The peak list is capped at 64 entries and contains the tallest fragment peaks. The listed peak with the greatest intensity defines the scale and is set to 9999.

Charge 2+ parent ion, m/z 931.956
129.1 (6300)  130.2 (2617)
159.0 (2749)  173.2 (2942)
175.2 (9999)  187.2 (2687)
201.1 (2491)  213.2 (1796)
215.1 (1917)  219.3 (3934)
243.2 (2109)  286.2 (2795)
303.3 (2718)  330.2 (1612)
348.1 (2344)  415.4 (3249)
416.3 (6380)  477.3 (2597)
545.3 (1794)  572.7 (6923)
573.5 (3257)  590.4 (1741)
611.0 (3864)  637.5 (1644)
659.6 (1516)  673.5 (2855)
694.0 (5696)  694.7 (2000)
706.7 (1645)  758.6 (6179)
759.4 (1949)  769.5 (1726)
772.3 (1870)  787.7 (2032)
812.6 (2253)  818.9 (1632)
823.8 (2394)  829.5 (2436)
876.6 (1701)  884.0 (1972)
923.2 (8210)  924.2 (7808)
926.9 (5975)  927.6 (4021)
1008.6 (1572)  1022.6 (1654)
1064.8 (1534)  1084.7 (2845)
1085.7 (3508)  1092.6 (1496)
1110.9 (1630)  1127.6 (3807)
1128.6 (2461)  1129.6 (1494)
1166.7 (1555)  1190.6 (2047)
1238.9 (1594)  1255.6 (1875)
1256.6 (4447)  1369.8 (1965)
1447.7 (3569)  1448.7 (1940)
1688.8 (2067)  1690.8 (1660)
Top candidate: FAEELEWERQEIQR
Estimated probability: 0.99
Alternatives: none found
Mods: none
Molecular formula: C82H123N23O27
Bonds covered: 11 of 13
Order taken from the database: F1-A2, W7-E8
Fragment matches:
129.1 (6300) [unknown]  130.2 (2617) [unknown]
159.0 (2749) [imm. W]  173.2 (2942) [unknown]
175.2 (9999) [y(1)]  187.2 (2687) [unknown]
201.1 (2491) [b(2)-H2O]  213.2 (1796) [unknown]
215.1 (1917) [unknown]  219.3 (3934) [b(2)]
243.2 (2109) [unknown]  286.2 (2795) [y(2)-NH3]
303.3 (2718) [y(2)]  330.2 (1612) [b(3)-H2O]
348.1 (2344) [b(3)]  415.4 (3249) [unknown]
416.3 (6380) [y(3)]  477.3 (2597) [b(4)]
545.3 (1794) [y(4)]  572.7 (6923) [y(8)(2+)]
573.5 (3257) [unknown]  590.4 (1741) [b(5)]
611.0 (3864) [unknown]  637.5 (1644) [y(9)(2+)]
659.6 (1516) [unknown]  673.5 (2855) [y(5)]
694.0 (5696) [y(10)(2+)]  694.7 (2000) [unknown]
706.7 (1645) [unknown]  758.6 (6179) [y(11)(2+)]
759.4 (1949) [unknown]  769.5 (1726) [unknown]
772.3 (1870) [unknown]  787.7 (2032) [unknown]
812.6 (2253) [y(6)-NH3]  818.9 (1632) [unknown]
823.8 (2394) [unknown]  829.5 (2436) [y(6)]
876.6 (1701) [unknown]  884.0 (1972) [unknown]
923.2 (8210) [prec-H2O(2+)]  924.2 (7808) [unknown]
926.9 (5975) [unknown]  927.6 (4021) [unknown]
1008.6 (1572) [unknown]  1022.6 (1654) [unknown]
1064.8 (1534) [unknown]  1084.7 (2845) [unknown]
1085.7 (3508) [unknown]  1092.6 (1496) [unknown]
1110.9 (1630) [unknown]  1127.6 (3807) [y(8)-NH3]
1128.6 (2461) [y(8)-NH3 isotope]  1129.6 (1494) [unknown]
1166.7 (1555) [unknown]  1190.6 (2047) [b(9)]
1238.9 (1594) [unknown]  1255.6 (1875) [y(9)-H2O]
1256.6 (4447) [unknown]  1369.8 (1965) [y(10)-NH3]
1447.7 (3569) [b(11)]  1448.7 (1940) [b(11) isotope]
1688.8 (2067) [b(13)]  1690.8 (1660) [unknown]

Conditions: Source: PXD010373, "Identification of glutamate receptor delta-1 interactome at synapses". Taxonomy: Mus musculus. The sample: strain: Swiss; material: brain synaptic membrane fraction; time: postnatal day 15; extract: immunoprecipitation, on-bead tryptic digest. Protein cleavage by trypsin. Setup: Orbitrap Fusion Lumos, HCD. Low-resolution MS/MS; allow 0.5 m/z on fragment masses.